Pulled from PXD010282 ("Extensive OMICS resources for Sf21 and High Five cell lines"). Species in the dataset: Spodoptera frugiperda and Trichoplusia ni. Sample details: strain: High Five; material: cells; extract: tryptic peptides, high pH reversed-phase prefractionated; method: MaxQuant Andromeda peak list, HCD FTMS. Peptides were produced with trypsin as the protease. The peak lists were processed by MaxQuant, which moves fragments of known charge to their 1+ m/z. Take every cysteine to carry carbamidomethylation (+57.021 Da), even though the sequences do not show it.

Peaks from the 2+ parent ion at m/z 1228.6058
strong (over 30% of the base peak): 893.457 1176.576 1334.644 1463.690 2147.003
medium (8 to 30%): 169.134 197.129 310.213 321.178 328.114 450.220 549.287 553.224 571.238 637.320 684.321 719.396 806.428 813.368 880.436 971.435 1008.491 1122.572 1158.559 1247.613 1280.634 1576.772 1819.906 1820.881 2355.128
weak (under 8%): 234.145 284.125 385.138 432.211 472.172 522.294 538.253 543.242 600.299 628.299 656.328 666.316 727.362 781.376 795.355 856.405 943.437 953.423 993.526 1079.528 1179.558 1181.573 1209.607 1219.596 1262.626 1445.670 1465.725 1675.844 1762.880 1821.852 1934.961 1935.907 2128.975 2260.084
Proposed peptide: VPLPDN[Deamidated]GSVIESAPADSSGIVESSK - confident
PTMs: deamidation on N6; Formula: C104H170N26O42; Theoretical neutral mass: 2455.1966 Da; Precursor mass error: +0.2 ppm; Share of listed intensity explained: 82%; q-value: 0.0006; From protein: Coatomer subunit beta' (LOC113504086, A0A7E5WNS7); Residues: 877-901; Organism: Trichoplusia ni
Peak identities:
169.134	a2
197.129	b2
234.145	y2
284.125	int PAD
310.213	b3
321.178	y3
328.114	int PDN[Deamidated]
385.138	int PDN[Deamidated]G
432.211	y4-H2O
450.220	y4
472.172	int PDN[Deamidated]GS
522.294	b5
538.253	int PLPDN[Deamidated]
549.287	y5
571.238	int PDN[Deamidated]GSV
637.320	b6
719.396	y7
781.376	b8
806.428	y8
880.436	b9
893.457	y9
993.526	b10
1008.491	y10
1079.528	y11
1122.572	b11
1158.559	y12-H2O
1176.576	y12
1209.607	b12
1219.596	prec-H2O++
1247.613	y13
1262.626	b13-H2O
1280.634	b13
1334.644	y14
1445.670	y15-H2O
1463.690	y15
1576.772	y16
1675.844	y17
1762.880	y18
1819.906	y19
2128.975	y22-H2O
2147.003	y22
2260.084	y23